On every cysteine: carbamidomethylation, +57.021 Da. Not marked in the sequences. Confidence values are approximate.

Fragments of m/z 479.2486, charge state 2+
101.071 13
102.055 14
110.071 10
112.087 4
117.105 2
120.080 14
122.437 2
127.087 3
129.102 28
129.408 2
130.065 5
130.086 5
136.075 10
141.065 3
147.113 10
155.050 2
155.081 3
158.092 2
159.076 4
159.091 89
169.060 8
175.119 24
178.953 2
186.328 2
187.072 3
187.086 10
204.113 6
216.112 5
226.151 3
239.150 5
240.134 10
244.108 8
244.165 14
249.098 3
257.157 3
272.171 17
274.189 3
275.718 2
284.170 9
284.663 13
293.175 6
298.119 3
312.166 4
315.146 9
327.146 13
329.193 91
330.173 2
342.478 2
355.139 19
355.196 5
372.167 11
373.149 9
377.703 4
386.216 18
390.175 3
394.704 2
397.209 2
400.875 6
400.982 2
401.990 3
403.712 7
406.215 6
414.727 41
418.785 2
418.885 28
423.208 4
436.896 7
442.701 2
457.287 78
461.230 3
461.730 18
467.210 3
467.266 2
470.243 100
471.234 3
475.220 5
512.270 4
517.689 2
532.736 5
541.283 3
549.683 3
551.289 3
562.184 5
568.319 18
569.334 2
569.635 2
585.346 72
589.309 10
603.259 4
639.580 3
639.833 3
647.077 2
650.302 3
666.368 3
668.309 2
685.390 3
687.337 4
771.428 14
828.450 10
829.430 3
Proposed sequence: EGWQKGPR
Conf.: 99%
Could also be: none
PTMs: none
Chemical formula: C42H64N14O12
Calculated monoisotopic mass: 956.4828 Da
Bond coverage: 7 of 7
Observed mass: 956.483 Da
Stretches of unproven order: none
Fragment matches: 175.119 = y_1, 272.171 = y_2, 329.193 = y_3, 457.287 = y_4, 585.346 = y_5, 293.175 = y_5²⁺, 771.428 = y_6, 386.216 = y_6²⁺, 828.450 = y_7, 414.727 = y_7²⁺, 187.072 = b_2, 373.149 = b_3, 158.092 = y_1-NH3, 312.166 = y_3-NH3, 568.319 = y_5-NH3, 284.663 = y_5-NH3²⁺, 377.703 = y_6-NH3²⁺, 406.215 = y_7-NH3²⁺, 169.060 = b_2-H2O, 355.139 = b_3-H2O, 668.309 = b_6-H2O, 102.055 = a_1, 159.076 = a_2, 470.243 = p-H2O²⁺, 127.087 = int. GP-CO, 155.081 = int. GP, 216.112 = int. GW-CO, 244.108 = int. GW, 315.146 = int. WQ, 372.167 = int. GWQ, 101.071 = imm(Q), 112.087 = imm(R-NH3), 159.091 = imm(W)

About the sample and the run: Organism(s): Homo sapiens. Digestion was done with trypsin. Which fragmentation method? HCD.